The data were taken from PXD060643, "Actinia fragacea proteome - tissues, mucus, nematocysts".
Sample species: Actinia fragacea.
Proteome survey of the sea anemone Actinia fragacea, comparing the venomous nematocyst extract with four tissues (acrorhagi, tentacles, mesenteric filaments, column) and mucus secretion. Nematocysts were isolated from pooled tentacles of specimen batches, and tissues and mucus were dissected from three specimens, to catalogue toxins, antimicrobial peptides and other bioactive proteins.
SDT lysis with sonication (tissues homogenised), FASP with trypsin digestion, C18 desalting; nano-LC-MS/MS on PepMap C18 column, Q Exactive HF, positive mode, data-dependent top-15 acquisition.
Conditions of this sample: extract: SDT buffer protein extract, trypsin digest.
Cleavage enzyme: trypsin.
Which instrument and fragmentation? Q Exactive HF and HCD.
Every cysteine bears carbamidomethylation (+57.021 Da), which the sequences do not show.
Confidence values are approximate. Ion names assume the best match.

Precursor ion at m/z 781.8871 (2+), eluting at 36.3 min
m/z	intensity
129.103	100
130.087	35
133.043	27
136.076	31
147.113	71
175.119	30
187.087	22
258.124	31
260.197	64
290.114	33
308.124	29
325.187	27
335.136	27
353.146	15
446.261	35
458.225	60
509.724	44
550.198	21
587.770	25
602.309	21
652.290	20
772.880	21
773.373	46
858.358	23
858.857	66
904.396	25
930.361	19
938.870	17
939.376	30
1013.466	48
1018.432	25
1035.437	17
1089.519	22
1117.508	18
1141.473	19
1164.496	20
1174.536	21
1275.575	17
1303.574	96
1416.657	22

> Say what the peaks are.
[(129.103, "y(1)-18"), (130.087, "y(1)-17"), (133.043, "a(1)"), (147.113, "y(1)"), (260.197, "y(2)"), (446.261, "y(4)"), (509.724, "b(8)^2+"), (587.770, "b(10)^2+"), (652.290, "b(11)^2+"), (772.880, "prec-18^2+"), (773.373, "prec-17^2+"), (904.396, "b(7)"), (1018.432, "b(8)"), (1089.519, "a(9)"), (1117.508, "b(9)"), (1174.536, "b(10)"), (1275.575, "a(11)"), (1303.574, "b(11)"), (1416.657, "b(12)")]

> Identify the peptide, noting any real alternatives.
CPFRDVENVGELK
Match probability: 99%

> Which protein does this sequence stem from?
Uncharacterized protein LOC116290938 (LOC116290938, A0A6P8HMQ5, Actinia tenebrosa), residues 608 to 620 (other genes whose proteins hold it: 1).

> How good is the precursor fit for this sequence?
Calculated m/z: 781.8852; error: +2.4 ppm.